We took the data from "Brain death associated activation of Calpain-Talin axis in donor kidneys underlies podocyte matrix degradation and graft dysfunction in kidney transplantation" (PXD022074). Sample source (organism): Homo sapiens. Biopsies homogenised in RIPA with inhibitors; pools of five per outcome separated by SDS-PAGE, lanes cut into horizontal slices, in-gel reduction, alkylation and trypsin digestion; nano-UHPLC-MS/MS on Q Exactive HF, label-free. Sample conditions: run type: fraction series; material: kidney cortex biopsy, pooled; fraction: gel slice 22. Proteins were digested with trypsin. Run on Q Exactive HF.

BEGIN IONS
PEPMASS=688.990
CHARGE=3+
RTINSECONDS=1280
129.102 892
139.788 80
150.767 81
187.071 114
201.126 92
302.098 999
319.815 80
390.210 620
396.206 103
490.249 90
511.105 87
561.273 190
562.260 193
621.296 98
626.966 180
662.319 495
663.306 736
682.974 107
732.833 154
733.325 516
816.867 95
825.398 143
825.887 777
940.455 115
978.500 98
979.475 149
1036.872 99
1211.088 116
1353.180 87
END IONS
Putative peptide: ADDLGKGGNEESTKTGN(deam)AGSR, probable, 85%
Modified residues: deamidation on N17
Formula: C80H133N27O37
Matched intensity: 60%
Cleavages seen: 9 of 20
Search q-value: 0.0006
Order not fixed by the main ion series: A1-D2, G5-K6, G7-E11, S12-T13, G16-N17, A18-R21
Interpreted peaks:
ion	m/z
b3	302.098
y17^2	825.887
y7	663.306
y4	390.210
y15^2	733.325
y6	562.260
y19^3	626.966
y10	979.475
b2	187.071
precursor-H2O^3	682.974
y8^2	396.206
y10^2	490.249